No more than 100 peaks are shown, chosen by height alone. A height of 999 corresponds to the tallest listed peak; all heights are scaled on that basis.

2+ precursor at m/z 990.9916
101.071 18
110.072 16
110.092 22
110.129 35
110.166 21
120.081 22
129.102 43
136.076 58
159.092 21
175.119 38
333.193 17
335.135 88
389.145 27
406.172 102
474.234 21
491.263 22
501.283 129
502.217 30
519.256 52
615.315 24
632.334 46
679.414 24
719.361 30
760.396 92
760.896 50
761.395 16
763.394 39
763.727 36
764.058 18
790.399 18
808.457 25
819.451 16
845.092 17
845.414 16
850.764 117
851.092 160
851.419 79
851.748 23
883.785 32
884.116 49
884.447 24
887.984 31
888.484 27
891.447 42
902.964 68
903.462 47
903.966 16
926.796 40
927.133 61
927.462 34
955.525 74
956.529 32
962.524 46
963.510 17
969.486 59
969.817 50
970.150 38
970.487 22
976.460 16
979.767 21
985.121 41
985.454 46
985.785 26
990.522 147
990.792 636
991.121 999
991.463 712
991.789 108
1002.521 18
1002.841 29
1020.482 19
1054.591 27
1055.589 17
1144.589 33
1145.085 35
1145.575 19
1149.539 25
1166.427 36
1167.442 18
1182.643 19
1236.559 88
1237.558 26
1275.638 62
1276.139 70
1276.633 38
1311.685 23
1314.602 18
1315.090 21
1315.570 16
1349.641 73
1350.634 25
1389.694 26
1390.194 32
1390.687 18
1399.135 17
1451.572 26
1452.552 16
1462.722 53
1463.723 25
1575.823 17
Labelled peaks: 333.193 y2, 501.283 y4, 719.361 y6, 790.399 y7, 891.447 y8, 1020.482 y9, 1236.559 y11, 1462.722 y13, 1575.823 y14, 335.135 b3, 406.172 b4, 519.256 b5, 632.334 b6, 129.102 y1-H2O, 389.145 b4-NH3, 615.315 b6-NH3, 491.263 a5, 136.076 imm Y, 159.092 imm W, 1237.558 y11 13C, 1463.723 y13 13C
Top candidate: NGYAIIISEETASMPAWK
Match confidence: firm
Next best: none in contention
Modified residues: none | Molecular formula: C89H137N21O28S | Calculated monoisotopic mass: 1979.9663 Da | Backbone bonds with an ion: 11 of 17 | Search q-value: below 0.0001 | Taxon: Akkermansia muciniphila | Stretches of unproven order: N1-Y3, S8-E9, S13-M14, P15-A16, W17-K18

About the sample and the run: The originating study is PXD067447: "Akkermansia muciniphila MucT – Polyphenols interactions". Species sampled: Akkermansia muciniphila ATCC BAA-835. Sample conditions: strain: MucT (ATCC BAA-835); material: cells; medium: basal medium; treatment: vehicle control; time: 21 h. Proteolysis was carried out with trypsin. Fragmentation by HCD; spectra measured on Orbitrap Exploris 480.